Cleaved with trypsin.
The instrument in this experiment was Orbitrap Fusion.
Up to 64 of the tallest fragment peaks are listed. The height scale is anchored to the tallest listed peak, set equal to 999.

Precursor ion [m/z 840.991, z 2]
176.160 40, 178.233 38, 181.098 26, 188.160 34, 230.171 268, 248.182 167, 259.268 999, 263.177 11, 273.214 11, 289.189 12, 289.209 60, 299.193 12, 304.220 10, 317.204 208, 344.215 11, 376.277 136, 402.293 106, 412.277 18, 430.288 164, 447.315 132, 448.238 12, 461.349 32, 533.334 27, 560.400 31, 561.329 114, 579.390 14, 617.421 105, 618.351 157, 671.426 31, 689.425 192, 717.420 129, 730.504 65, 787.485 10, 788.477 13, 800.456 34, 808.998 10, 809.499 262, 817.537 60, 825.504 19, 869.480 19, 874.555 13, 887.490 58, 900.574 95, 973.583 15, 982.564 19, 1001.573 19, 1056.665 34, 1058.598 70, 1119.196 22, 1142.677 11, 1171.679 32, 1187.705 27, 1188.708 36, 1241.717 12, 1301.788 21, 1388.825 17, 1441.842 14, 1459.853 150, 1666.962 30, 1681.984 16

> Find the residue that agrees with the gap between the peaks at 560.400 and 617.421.
Difference 57.021, in line with glycine (G) (residue mass 57.021).

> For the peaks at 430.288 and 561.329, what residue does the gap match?
The interval measures 131.041 and matches methionine (M), residue mass 131.040.

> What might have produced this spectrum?
1. (+229.16)-SIMGVM(+15.99)SLGIAK(+229.16) (prob. 99%)

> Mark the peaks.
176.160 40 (none), 178.233 38 (none), 181.098 26 (none), 188.160 34 (none), 230.171 268 (tag ion), 248.182 167 (none), 259.268 999 (none), 263.177 11 (none), 273.214 11 (none), 289.189 12 (none), 289.209 60 (a1+), 299.193 12 (none), 304.220 10 (none), 317.204 208 (b1+), 344.215 11 (none), 376.277 136 (y1+), 402.293 106 (a2+), 412.277 18 (b2-H2O+), 430.288 164 (b2+), 447.315 132 (y2+), 448.238 12 (none), 461.349 32 (none), 533.334 27 (a3+), 560.400 31 (y3+), 561.329 114 (b3+), 579.390 14 (none), 617.421 105 (y4+), 618.351 157 (b4+), 671.426 31 (none), 689.425 192 (a5+), 717.420 129 (b5+), 730.504 65 (y5+), 787.485 10 (none), 788.477 13 (none), 800.456 34 (b6-CH4SO+), 808.998 10 (p-CH4SO++), 809.499 262 (none), 817.537 60 (y6+), 825.504 19 (none), 869.480 19 (none), 874.555 13 (none), 887.490 58 (b7-CH4SO+), 900.574 95 (y7-CH4SO+), 973.583 15 (none), 982.564 19 (none), 1001.573 19 (none), 1056.665 34 (y9-CH4SO+), 1058.598 70 (none), 1119.196 22 (none), 1142.677 11 (none), 1171.679 32 (none), 1187.705 27 (y10-CH4SO+), 1188.708 36 (y10-CH4SO+ isotope), 1241.717 12 (b11-CH4SO+), 1301.788 21 (none), 1388.825 17 (none), 1441.842 14 (none), 1459.853 150 (none), 1666.962 30 (none), 1681.984 16 (none)